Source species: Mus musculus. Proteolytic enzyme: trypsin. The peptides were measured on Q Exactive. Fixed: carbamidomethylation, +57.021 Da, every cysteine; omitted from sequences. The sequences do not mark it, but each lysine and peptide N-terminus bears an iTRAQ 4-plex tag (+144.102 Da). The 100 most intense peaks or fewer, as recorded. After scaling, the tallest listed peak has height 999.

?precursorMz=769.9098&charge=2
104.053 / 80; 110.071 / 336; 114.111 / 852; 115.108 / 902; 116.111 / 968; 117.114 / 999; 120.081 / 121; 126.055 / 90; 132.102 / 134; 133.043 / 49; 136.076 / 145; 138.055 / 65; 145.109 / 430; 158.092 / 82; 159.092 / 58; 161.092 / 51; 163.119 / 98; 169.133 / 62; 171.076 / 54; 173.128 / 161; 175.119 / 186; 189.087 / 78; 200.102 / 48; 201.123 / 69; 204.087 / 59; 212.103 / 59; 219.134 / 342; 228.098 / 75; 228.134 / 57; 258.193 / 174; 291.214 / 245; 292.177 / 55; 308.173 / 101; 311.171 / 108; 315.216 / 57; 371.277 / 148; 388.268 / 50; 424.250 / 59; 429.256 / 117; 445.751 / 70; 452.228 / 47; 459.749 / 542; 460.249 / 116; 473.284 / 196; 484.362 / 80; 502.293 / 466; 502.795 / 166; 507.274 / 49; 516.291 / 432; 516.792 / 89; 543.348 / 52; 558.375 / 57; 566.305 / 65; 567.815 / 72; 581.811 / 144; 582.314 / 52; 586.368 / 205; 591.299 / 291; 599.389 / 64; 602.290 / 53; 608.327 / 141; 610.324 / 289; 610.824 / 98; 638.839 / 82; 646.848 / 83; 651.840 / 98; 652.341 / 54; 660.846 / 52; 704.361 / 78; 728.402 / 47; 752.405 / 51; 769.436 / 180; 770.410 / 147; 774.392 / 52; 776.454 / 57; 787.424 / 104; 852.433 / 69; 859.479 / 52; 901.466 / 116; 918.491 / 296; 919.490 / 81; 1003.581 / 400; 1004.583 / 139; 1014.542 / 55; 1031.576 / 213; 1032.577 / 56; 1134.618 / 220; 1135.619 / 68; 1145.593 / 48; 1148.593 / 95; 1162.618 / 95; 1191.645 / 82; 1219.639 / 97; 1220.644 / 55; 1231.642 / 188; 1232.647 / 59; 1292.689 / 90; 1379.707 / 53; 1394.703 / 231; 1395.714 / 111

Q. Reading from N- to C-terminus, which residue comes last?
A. The residue is leucine or isoleucine (L/I).

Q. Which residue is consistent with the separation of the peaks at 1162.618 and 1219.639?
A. With a residue mass of 57.021, glycine (G) matches the gap of 57.021.

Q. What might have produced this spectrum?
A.
1) YSGRPVNLMGTSL (confidence 0.99)

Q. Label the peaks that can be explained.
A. [(132.102, "y1"), (219.134, "y2"), (1231.642, "y12"), (308.173, "b1"), (452.228, "b3"), (608.327, "b4"), (918.491, "b7"), (459.749, "b7^2"), (1031.576, "b8"), (516.291, "b8^2"), (1162.618, "b9"), (581.811, "b9^2"), (1219.639, "b10"), (610.324, "b10^2"), (660.846, "b11^2"), (704.361, "b12^2"), (201.123, "y2-H2O"), (591.299, "b4-NH3"), (787.424, "b6-NH3"), (901.466, "b7-NH3"), (1014.542, "b8-NH3"), (1145.593, "b9-NH3"), (651.840, "b11-H2O^2"), (1003.581, "a8"), (1134.618, "a9"), (1191.645, "a10"), (311.171, "PVN internal"), (104.053, "M immonium"), (136.076, "Y immonium"), (145.109, "cleaved tag"), (114.111, "reporter ion"), (115.108, "reporter ion"), (116.111, "reporter ion"), (117.114, "reporter ion"), (460.249, "b7^2 13C"), (516.792, "b8^2 13C"), (582.314, "b9^2 13C"), (610.824, "b10^2 13C"), (652.341, "b11-H2O^2 13C"), (919.490, "b7 13C"), (1004.583, "a8 13C"), (1032.577, "b8 13C"), (1135.619, "a9 13C"), (1220.644, "b10 13C"), (1232.647, "y12 13C")]

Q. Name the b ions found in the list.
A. b1, b3, b4, b7, b8, b9, b10, b11 and b12.

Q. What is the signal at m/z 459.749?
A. The annotation at m/z 459.749 is b7^2, which stands for the first 7 residues (YSGRPVN), charge 2+.

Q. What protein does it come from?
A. CDK5 regulatory subunit-associated protein 3 (Cdk5rap3, Q99LM2), residues 491 to 503.

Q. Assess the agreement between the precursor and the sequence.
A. A theoretical m/z of 769.9095 puts the error at +0.4 ppm.